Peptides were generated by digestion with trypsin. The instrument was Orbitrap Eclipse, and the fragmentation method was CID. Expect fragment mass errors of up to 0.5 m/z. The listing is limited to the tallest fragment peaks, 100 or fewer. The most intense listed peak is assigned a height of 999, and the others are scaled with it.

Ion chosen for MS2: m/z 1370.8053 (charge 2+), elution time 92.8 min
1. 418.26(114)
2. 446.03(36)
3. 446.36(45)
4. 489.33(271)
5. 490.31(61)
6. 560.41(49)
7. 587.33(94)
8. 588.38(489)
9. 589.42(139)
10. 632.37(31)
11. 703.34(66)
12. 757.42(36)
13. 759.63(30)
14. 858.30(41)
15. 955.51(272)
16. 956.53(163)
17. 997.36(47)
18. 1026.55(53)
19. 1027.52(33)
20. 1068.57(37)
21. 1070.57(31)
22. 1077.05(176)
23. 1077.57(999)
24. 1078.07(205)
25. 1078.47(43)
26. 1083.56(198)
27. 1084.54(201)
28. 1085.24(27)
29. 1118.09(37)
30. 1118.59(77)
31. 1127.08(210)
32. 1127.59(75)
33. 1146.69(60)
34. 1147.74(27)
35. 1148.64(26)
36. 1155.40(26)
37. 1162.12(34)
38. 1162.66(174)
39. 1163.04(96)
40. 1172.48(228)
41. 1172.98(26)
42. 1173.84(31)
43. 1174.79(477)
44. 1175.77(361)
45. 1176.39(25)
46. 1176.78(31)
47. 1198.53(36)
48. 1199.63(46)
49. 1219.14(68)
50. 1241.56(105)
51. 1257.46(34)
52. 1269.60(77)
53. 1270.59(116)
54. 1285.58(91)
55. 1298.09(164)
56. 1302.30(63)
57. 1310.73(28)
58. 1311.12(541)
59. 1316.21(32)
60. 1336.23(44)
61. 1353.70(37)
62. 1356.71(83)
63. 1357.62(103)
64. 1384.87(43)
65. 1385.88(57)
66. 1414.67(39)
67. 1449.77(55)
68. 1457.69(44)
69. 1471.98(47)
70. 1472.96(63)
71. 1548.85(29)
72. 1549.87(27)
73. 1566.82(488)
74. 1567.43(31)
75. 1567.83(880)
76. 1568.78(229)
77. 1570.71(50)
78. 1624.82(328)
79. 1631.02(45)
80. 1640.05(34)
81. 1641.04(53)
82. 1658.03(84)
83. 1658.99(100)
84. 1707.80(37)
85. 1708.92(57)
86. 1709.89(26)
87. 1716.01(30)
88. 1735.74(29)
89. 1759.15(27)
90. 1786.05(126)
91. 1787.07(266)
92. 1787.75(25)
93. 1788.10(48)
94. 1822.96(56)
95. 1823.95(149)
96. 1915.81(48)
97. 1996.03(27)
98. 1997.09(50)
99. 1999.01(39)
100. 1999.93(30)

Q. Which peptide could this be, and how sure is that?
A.
* (+304.21)-IAVPGK(+304.21)PLSWGAPLLADDGVR [secure, 99%]

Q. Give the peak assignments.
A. 418.26 (b1), 446.36 (y4), 489.33 (b2), 490.31 (b2 iso1), 560.41 (a3), 588.38 (b3), 589.42 (b3 iso1), 632.37 (y6), 955.51 (y9), 956.53 (y9 iso1), 1026.55 (y10), 1027.52 (y10 iso1), 1077.57 (y18++), 1083.56 (y11), 1127.08 (y19++), 1146.69 (a6), 1162.66 (y20++), 1174.79 (b6), 1175.77 (b6 iso1), 1269.60 (y12), 1356.71 (y13), 1384.87 (b8), 1471.98 (b9), 1548.85 (y15-H2O), 1566.82 (y15), 1640.05 (b10-H2O), 1641.04 (b10-NH3), 1658.03 (b10), 1658.99 (b10 iso1), 1786.05 (b12)

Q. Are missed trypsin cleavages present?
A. No.

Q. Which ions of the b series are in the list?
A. b1, b2, b3, b6, b8, b9, b10 and b12.

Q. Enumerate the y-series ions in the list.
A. y4, y6, y9, y10, y11, y12, y13, y15, y18, y19 and y20.

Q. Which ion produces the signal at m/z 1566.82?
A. The m/z 1566.82 peak is y15, meaning the last 15 residues (PLSWGAPLLADDGVR), charge 1+.